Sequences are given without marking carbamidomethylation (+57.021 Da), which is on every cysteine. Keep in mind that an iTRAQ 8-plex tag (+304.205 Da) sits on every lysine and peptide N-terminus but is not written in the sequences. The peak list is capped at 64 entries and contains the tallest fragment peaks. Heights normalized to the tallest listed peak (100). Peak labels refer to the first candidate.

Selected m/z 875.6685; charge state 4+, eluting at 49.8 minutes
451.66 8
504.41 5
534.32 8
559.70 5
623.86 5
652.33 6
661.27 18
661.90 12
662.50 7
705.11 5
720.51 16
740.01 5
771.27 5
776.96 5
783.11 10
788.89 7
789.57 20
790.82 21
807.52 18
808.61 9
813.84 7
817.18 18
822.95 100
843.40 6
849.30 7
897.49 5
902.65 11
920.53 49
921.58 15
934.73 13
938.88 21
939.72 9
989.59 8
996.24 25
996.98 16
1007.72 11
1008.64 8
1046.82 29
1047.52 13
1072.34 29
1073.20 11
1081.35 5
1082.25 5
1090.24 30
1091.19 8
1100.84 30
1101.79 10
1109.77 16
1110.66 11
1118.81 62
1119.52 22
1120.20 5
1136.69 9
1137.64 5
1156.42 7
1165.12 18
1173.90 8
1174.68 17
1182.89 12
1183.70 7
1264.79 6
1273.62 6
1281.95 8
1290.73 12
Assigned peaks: 817.18 y14++, 938.88 y16++, 996.24 y17++, 1046.82 y18++, 1090.24 y19++, 1118.81 y20++, 1182.89 y21++, 1290.73 y23++, 534.32 b2, 720.51 b4, 807.52 b5, 920.53 b6, 1007.72 b7, 1136.69 b8, 934.73 b15++, 1273.62 b21++, 1109.77 y20-H2O++, 789.57 b5-H2O, 902.65 b6-H2O, 808.61 b5 iso1, 921.58 b6 iso1, 1008.64 b7 iso1, 1137.64 b8 iso1
Putative IDs:
#1 TQGESISEQGSTDNESCTNSELNSPLVRR (prob. 90%)
Error: +0.4 ppm
Cleavages seen: 13 of 28
Source protein: Dual E2 ubiquitin-conjugating enzyme/E3 ubiquitin-protein ligase BIRC6 (Birc6, A0A0G2JZ53)
Position in protein: 657-685
Precursor neutral mass: 3498.645 Da
Residues the ladder does not order: T1-Q2, G3-E4, N14-E15, S16-E21, L22-R29

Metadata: Source organism: Rattus rattus. Conditions of this sample: material: INS-1E insulinoma cells; strain: INS-1E. The peptides come from proteins digested with trypsin. Instrument: LTQ Orbitrap Velos (fragmentation by CID). Expect fragment mass errors of up to 0.5 m/z.